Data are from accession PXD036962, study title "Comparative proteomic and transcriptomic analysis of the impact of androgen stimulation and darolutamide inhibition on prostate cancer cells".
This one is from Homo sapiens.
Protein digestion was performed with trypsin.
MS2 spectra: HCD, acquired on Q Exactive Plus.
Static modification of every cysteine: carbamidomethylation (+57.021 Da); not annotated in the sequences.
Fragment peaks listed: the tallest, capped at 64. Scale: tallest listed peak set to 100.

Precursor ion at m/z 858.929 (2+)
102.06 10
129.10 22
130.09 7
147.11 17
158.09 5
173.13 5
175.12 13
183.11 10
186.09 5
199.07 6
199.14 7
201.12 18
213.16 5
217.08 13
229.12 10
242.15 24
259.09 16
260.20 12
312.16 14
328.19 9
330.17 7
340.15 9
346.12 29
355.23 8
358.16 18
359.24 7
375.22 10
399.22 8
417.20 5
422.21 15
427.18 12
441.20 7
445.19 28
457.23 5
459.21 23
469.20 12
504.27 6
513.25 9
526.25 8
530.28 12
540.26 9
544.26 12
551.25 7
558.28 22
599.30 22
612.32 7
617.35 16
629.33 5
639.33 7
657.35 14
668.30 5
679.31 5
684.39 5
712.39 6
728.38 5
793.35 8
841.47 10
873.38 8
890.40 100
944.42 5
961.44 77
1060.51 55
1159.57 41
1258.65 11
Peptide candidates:
* LSEEVVVAPNQESGMK (0.99)
Formula: C72H121N19O27S
Theoretical neutral mass: 1715.8400 Da
Matched intensity: 74%
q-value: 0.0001
From protein: Zinc finger CCCH domain-containing protein 14 (ZC3H14, Q6PJT7)
Position in protein: 474-489
Species: Homo sapiens
Observed mass: 1715.843 Da
Stretches of unproven order: L1-S2, S13-M15
Peak annotations: imm. E = 102.06, y1-H2O = 129.10, y1-NH3 = 130.09, y1 = 147.11, a2 = 173.13, b2-H2O = 183.11, int. SE-H2O = 199.07, int. VV = 199.14, b2 = 201.12, int. SE = 217.08, int. EV = 229.12, int. EE = 259.09, b3-H2O = 312.16, int. EVV = 328.19, b3 = 330.17, int. SEE = 346.12, int. EEV = 358.16, y4 = 422.21, b4-H2O = 441.20, int. SEEV = 445.19, int. EEVV = 457.23, b4 = 459.21, int. PNQE = 469.20, a5 = 530.28, b5-H2O = 540.26, y5 = 551.25, b5 = 558.28, b6-H2O = 639.33, b6 = 657.35, y6 = 679.31, y7 = 793.35, y8-NH3 = 873.38, y8 = 890.40, y9 = 961.44, y10 = 1060.51, y11 = 1159.57, y12 = 1258.65